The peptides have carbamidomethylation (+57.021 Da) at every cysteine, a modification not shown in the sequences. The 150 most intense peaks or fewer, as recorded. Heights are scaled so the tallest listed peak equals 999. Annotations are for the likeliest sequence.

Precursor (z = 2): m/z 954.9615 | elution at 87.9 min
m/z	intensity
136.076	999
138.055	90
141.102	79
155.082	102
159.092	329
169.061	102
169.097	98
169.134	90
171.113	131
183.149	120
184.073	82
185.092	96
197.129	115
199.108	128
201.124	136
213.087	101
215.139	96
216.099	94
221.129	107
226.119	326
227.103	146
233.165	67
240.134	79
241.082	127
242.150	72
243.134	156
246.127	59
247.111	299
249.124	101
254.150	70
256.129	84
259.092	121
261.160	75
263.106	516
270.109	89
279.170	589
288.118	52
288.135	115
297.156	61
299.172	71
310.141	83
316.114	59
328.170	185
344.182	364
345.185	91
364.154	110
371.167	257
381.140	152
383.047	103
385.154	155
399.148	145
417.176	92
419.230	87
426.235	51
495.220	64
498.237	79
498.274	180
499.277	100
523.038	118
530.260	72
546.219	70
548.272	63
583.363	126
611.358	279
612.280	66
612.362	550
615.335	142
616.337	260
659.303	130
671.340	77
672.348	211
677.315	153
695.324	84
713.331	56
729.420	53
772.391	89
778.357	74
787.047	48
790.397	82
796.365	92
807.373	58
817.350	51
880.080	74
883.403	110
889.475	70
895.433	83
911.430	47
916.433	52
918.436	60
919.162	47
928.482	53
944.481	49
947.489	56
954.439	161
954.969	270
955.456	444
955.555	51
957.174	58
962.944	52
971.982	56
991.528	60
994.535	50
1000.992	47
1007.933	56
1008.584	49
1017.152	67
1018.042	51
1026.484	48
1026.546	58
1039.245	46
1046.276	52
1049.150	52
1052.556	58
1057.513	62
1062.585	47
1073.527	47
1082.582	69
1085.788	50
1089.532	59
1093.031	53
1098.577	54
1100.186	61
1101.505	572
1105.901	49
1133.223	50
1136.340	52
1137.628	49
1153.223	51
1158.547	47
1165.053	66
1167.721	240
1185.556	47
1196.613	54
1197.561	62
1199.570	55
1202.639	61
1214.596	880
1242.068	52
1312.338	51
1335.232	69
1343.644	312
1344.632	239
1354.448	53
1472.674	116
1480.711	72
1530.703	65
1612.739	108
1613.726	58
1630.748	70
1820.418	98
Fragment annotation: y2 +FL 279.170 | y6 695.324 | b3 +GQL 299.172 | b8 883.403 | b10 +AF 1101.505 | b11 +I 1214.596 | b12 +E 1343.644 | b13 +E 1472.674 | b15 +GT 1630.748 | y2-H2O 261.160 | y4-H2O 419.230 | y5-H2O 548.272 | y6-H2O 677.315 | y7-H2O 790.397 | b2-NH3 169.061 | b11-NH3 1197.561 | b15-H2O 1612.739 | b15-NH3²⁺ 807.373 | internal EGT-H2O 270.109 | internal EGT 288.118 | internal EEG 316.114
Candidates: {"GQLNGFHEAFIEEGTFL": 0.90}
Chemical formula: C88H125N21O27 | Calculated monoisotopic mass: 1907.9054 Da | Mass error: +1.6 ppm | Intensity explained: 21% | Bond coverage: 7 of 16 | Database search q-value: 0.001 | Protein match: S-adenosylmethionine synthase isoform type-2 (MAT2A, P31153) | Organism: Homo sapiens | Neutral mass: 1907.908 Da | Order not shown by the fragments: G1-L3, N4-E8, A9-F10, G14-T15, F16-L17

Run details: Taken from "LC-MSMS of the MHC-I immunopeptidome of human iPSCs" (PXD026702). The sample originates from Homo sapiens. Experimental condition: strain: Fibro-iPSC; material: cells; treatment: untreated; extract: MHC class I immunoprecipitation (W6/32). The peptides went into the measurement without being digested by a protease. Which instrument? Q Exactive HF.